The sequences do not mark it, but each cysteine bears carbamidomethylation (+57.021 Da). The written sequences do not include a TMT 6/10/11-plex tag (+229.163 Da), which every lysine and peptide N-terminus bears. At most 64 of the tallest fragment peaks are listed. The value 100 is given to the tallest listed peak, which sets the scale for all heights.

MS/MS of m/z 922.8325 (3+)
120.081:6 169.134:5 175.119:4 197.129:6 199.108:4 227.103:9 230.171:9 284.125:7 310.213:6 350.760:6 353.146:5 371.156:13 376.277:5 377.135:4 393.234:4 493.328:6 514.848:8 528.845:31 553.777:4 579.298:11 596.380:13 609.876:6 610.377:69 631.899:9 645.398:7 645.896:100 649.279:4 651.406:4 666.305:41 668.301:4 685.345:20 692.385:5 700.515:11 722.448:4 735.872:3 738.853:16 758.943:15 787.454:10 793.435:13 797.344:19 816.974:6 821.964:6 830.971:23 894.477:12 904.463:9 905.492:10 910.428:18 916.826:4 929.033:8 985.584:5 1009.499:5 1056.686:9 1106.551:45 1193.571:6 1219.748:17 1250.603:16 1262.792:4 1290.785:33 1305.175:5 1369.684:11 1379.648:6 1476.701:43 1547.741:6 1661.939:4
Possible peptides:
1) LKPSTAYAPEGSPVLMPAYCR [99%]
Mods: only the fixed ones | Molecular formula: C119[13C]8H202N28[15N]2O34S2 | Matched intensity: 76% | Cleavages seen: 14 of 20 | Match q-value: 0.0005 | Protein match: Oxaloacetate tautomerase FAHD1, mitochondrial (Fahd1, Q6AYQ8) | Location: 43-63 | Taxon: Rattus norvegicus | Measured neutral mass: 2765.476 Da | Cleavage: one end was not made by the enzyme
Fragment assignments:
  175.119 y1
  666.305 y5
  797.344 y6
  910.428 y7
  1009.499 y8
  1106.551 y9
  553.777 y9^2
  1250.603 y11
  1379.648 y12
  1476.701 y13
  738.853 y13^2
  1547.741 y14
  700.515 b2
  350.760 b2^2
  493.328 b5^2
  1056.686 b6
  528.845 b6^2
  1219.748 b7
  610.377 b7^2
  1290.785 b8
  645.896 b8^2
  758.943 b10^2
  787.454 b11^2
  830.971 b12^2
  929.033 b14^2
  649.279 y5-NH3
  821.964 b12-H2O^2
  1262.792 a8
  916.826 precursor-H2O^3
  169.134 int(PV-CO)
  197.129 int(PV)
  199.108 int(PE-CO)
  227.103 int(PE)
  284.125 int(PEG)
  310.213 int(PVL)
  371.156 int(PEGS)
  230.171 intact tag

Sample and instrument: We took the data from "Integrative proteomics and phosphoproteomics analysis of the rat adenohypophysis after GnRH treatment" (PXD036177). Origin (species): Rattus norvegicus. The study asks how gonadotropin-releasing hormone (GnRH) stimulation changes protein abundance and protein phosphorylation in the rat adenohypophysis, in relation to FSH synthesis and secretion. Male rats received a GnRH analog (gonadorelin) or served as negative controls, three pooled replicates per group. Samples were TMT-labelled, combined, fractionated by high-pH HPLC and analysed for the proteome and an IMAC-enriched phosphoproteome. Sample details: material: adenohypophysis; multiplexed conditions: negative control and GnRH (gonadorelin) treated. Digestion of the proteins employed trypsin. Acquired on Q Exactive HF with HCD.